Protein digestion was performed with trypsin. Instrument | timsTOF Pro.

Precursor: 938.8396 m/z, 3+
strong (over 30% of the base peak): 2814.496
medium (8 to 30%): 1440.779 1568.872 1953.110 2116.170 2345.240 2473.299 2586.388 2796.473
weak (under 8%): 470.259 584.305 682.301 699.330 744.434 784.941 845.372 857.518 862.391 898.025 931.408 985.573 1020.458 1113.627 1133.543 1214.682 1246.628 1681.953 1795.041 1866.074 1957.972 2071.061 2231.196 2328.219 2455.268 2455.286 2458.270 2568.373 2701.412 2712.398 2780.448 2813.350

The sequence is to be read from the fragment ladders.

Precursor record: m/z 938.8396 | charge 3+ | neutral mass 2813.497 Da.

The y ladder begins at 19.018 (water plus a proton) and is read from the C-terminus:
y? 744.434: +725.416 = an unassigned stretch
y? 857.518: +113.084 = L/I
y? 985.573: +128.055 = Q
y? 1113.627: +128.054 = Q
y? 1214.682: +101.055 = T
y? 1440.779: +226.097 = a gap that may be E + P (this step gives no order)
y? 1568.872: +128.093 = K
y? 1681.953: +113.081 = L/I
y? 1795.041: +113.088 = L/I
y? 1866.074: +71.033 = A
y? 1953.110: +87.036 = S
y? 2116.170: +163.060 = Y
y? 2231.196: +115.026 = D
y? 2345.240: +114.044 = N
y? 2473.299: +128.059 = Q
y? 2586.388: +113.089 = L/I
y? 2701.412: +115.024 = D
Taking the last y ion from MH+ leaves 113.09 = L/I

b ladder as read from the N-terminus, with a proton (1.007) as the base:
b? 470.259: +469.252 = an unassigned stretch
b? 584.305: +114.046 = N
b? 699.330: +115.025 = D
b? 862.391: +163.061 = Y
b? 1020.458: +158.067 = a gap that may be A + S, or G + T (this step gives no order)
b? 1133.543: +113.085 = L/I
b? 1246.628: +113.085 = L/I
b? 1957.972: +711.344 = an unassigned stretch
b? 2071.061: +113.089 = L/I
MH+ - H2O - last b ion: 725.43 = an unassigned stretch

Combined: LDLQNDYSALLK(226.097 Da)TQQL(725.416 Da). These steps give only the mass of each gap. Mass does not tell L from I, so L stands for either.

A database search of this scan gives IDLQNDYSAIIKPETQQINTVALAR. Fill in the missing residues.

226.097 = PE (calculated 226.095)
725.416 = NTVALAR (calculated 725.418)
Its calculated mass is 2813.492 Da, and the precursor gives 2813.497.

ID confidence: very strong
Matched peaks: 470.259: b4, 584.305: b5, 682.301: b6-NH3, 699.330: b6, 744.434: y7, 784.941: y14(2+), 845.372: b7-NH3, 857.518: y8, 862.391: b7, 898.025: y16(2+), 931.408: b8-H2O, 985.573: y9, 1020.458: b9, 1113.627: y10, 1133.543: b10, 1214.682: y11, 1246.628: b11, 1440.779: y13, 1568.872: y14, 1681.953: y15, 1795.041: y16, 1866.074: y17, 1953.110: y18, 1957.972: b17, 2071.061: b18, 2116.170: y19, 2231.196: y20, 2328.219: y21-NH3, 2345.240: y21, 2455.286: y22-H2O, 2473.299: y22, 2568.373: y23-H2O, 2586.388: y23, 2701.412: y24, 2814.496: prec